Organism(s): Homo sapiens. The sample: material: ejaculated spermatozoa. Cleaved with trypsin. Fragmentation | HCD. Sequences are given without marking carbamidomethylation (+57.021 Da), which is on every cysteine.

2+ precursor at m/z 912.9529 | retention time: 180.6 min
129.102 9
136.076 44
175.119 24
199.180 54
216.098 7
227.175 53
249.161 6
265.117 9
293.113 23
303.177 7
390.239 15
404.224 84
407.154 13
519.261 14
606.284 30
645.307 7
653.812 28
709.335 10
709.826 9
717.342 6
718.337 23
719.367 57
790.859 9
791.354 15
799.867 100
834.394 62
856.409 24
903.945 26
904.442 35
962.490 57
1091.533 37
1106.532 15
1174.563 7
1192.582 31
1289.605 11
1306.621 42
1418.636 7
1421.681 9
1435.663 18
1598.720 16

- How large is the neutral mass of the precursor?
  1823.891 Da, the result of (m/z minus 1.00728) times 2.

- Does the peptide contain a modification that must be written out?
  No, none.

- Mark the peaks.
  y1 +R: 175.12
y2 +Q: 303.18
y3 +T: 404.22
y5 +SD: 606.28
y6 +L: 719.37
y7 +D: 834.39
y8 +K: 962.49
y9 +E: 1091.53
y10 +T: 1192.58
y11 +N: 1306.62
y11^2: 653.81
y12 +E: 1435.66
y12^2: 718.34
y13 +Y: 1598.72
y13^2: 799.87
y14^2 +L: 856.41
b2 +LL: 227.18
b3 +Y: 390.24
b9: 1106.53
b12 +LSD: 1421.68
y10-H2O: 1174.56
y12-NH3: 1418.64
y12-H2O^2: 709.34
y12-NH3^2: 709.83
y13-H2O^2: 790.86
y13-NH3^2: 791.35
b6-NH3: 717.34
a2: 199.18
precursor-H2O^2: 903.95
precursor-NH3^2: 904.44
NT internal: 216.10
YE-CO internal: 265.12
YE internal: 293.11
YEN internal: 407.15
Y immonium: 136.08

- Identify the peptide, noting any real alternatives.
  LLYENTEKDLSDTQR, secure, 99%

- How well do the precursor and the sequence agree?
  Expected m/z 912.9523; deviation +0.6 ppm.